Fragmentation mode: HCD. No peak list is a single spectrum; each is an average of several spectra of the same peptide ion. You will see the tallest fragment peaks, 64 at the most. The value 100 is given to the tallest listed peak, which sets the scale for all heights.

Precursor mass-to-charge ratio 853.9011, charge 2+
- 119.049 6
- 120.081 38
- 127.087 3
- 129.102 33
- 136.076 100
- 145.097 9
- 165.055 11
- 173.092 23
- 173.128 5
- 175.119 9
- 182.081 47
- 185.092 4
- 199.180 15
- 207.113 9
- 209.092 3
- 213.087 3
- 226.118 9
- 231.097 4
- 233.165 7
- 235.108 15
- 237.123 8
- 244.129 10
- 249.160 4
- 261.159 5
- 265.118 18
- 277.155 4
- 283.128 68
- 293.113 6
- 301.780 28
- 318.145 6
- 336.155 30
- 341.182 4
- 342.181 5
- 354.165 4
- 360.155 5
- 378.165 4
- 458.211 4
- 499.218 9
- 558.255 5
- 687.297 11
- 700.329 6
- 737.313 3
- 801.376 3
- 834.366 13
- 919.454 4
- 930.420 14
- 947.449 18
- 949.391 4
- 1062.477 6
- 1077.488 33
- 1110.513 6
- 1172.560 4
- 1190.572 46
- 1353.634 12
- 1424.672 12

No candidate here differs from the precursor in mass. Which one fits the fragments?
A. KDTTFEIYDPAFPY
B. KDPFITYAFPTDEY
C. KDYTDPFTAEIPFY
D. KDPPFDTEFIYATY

D
Tally of matched b and y ions: 2 for A, 3 for B, 2 for C and 12 for D.

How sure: confident, 99%
Peaks accounted for:
182.08: y1 +Y
283.13: y2 +T
354.17: y3 +A
244.13: b2 +KD
341.18: b3 +P
700.33: b6 +PFD
801.38: b7 +T
930.42: b8 +E
1077.49: b9 +F
1190.57: b10 +I
1353.63: b11 +Y
1424.67: b12 +A
265.12: y2-H2O
336.16: y3-H2O
499.22: y4-H2O
226.12: b2-H2O
1172.56: b10-H2O
145.10: AT-CO internal
173.09: AT internal
185.09: DP-CO internal
207.11: YA-CO internal
213.09: DP internal
231.10: TE internal
233.17: FI-CO internal
235.11: YA internal
249.16: IY-CO internal
261.16: FI internal
277.16: IY internal
342.18: PPF internal
360.16: PFD internal
378.17: TEF internal
558.26: PPFDT internal
687.30: PPFDTE internal
737.31: PFDTEF internal
120.08: imm F
136.08: imm Y